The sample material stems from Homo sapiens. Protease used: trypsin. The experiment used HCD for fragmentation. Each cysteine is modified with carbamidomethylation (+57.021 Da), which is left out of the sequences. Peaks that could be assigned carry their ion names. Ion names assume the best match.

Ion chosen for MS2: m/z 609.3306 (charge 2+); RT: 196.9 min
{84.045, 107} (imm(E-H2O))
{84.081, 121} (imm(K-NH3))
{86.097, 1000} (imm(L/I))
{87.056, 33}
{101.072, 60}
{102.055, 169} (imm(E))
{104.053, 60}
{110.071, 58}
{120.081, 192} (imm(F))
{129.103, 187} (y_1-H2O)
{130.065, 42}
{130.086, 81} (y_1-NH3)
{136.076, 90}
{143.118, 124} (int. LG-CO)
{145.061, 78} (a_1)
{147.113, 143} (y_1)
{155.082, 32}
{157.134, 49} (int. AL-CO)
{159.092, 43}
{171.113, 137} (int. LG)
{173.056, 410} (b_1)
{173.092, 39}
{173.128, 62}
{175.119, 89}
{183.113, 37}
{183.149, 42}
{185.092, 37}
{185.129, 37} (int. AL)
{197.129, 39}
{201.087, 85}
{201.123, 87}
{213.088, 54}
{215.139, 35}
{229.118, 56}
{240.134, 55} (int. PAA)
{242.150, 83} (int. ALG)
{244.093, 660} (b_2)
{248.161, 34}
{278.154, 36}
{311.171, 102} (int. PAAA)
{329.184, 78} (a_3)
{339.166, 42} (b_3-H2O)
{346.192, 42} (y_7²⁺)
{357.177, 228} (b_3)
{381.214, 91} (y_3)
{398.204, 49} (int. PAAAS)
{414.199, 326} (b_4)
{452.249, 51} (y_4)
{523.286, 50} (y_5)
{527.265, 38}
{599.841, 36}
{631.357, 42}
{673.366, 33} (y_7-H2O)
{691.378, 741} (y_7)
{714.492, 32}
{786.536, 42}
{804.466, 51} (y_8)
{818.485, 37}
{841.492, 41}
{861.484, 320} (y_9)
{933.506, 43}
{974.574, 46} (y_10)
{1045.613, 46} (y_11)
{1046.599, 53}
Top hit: [Carbamyl]-EALGIPAAASFK - 99%
Modified residues: carbamylation on the N-terminus
Monoisotopic mass: 1216.6452 Da
Precursor mass error: +1.2 ppm
From protein: Bifunctional purine biosynthesis protein ATIC (ATIC, P31939)
Protein positions: 255-266
Neutral mass: 1216.647 Da
Order not fixed by the main ion series: P6-A7, S10-F11